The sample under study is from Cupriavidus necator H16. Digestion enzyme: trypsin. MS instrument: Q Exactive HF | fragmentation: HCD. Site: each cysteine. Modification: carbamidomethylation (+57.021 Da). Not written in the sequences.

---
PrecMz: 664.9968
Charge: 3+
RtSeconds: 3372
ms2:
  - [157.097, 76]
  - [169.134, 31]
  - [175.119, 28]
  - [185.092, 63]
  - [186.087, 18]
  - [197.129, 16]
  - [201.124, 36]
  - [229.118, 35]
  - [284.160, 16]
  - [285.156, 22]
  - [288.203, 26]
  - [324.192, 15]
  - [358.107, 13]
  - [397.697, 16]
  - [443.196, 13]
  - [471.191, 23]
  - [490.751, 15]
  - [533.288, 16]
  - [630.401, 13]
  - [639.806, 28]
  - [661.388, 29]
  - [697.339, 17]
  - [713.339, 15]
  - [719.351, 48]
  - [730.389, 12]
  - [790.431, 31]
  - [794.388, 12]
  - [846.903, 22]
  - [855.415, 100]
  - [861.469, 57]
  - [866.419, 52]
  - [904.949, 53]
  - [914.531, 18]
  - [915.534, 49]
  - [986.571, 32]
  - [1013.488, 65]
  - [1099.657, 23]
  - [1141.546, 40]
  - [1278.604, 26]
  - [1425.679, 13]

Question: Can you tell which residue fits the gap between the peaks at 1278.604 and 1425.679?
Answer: Between the peaks lies a gap of 147.075, matching phenylalanine (F), for which the residue mass is 147.068.

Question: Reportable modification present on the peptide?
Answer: No modifications to list.

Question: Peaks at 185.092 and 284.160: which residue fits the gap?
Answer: The interval measures 99.068 and matches valine (V), residue mass 99.068.

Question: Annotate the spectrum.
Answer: 175.119 = y1, 288.203 = y2, 533.288 = y4, 719.351 = y6, 866.419 = y7, 1013.488 = y8, 1141.546 = y9, 1278.604 = y10, 639.806 = y10++, 1425.679 = y11, 713.339 = y11++, 855.415 = y14++, 904.949 = y15++, 185.092 = b2, 284.160 = b3, 490.751 = b9++, 846.903 = y14-NH3++, 157.097 = a2, 169.134 = int. PV-CO, 186.087 = int. GQ, 197.129 = int. PV, 285.156 = int. VGQ

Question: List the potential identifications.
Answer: SPVGQVFHQFFGENMLR [0.99]

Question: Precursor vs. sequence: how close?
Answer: m/z calculated: 664.9965. Resulting error: +0.5 ppm.

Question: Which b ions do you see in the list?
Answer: b2, b3 and b9.